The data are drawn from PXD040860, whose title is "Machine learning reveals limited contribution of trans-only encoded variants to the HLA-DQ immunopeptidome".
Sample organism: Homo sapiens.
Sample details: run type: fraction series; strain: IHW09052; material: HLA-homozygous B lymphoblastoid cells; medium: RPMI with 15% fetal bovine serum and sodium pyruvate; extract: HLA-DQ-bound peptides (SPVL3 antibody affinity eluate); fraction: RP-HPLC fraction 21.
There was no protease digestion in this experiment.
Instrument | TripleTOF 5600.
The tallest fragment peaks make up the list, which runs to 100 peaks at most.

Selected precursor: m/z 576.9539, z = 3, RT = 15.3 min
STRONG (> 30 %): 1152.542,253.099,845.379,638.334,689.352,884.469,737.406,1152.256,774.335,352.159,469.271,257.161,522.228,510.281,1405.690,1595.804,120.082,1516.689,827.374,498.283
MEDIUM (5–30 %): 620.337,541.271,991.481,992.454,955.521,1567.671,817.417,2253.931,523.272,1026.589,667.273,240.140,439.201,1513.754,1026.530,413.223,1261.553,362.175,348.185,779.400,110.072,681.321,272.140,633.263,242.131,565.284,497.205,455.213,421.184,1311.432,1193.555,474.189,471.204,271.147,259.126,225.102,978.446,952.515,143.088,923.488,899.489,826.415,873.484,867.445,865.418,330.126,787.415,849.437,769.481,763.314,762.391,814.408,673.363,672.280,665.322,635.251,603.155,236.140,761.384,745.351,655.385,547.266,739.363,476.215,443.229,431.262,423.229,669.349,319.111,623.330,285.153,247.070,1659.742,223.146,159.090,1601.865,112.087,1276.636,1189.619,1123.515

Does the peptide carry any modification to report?
No modification to report.

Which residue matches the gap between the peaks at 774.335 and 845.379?
The separation is 71.044, consistent with alanine (A) at residue mass 71.037.

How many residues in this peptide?
A total of 15 residues.

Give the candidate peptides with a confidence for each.
#1 DHVSTYAAFVQTHRP, confident, 99%

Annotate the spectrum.
y4: 510.281
y5: 638.334
y6: 737.406
y7: 884.469
y8: 955.521
y9: 1026.530
y10: 1189.619
y12^2: 689.352
b3: 352.159
b4: 439.201
b7: 774.335
b8: 845.379
b9: 992.454
y5-H2O: 620.337
y7-NH3: 867.445
y14-H2O: 1595.804
b4-H2O: 421.184
b5-H2O: 522.228
b8-H2O: 827.374
a2: 225.102
int. QTHR: 523.272
immonium H: 110.072
immonium R-NH3: 112.087
immonium F: 120.082

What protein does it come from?
HLA class II histocompatibility antigen, DP alpha 1 chain (HLA-DPA1, P20036), residues 35 to 49.

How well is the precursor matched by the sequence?
The deviation from the calculated m/z of 576.9533 is +1.1 ppm.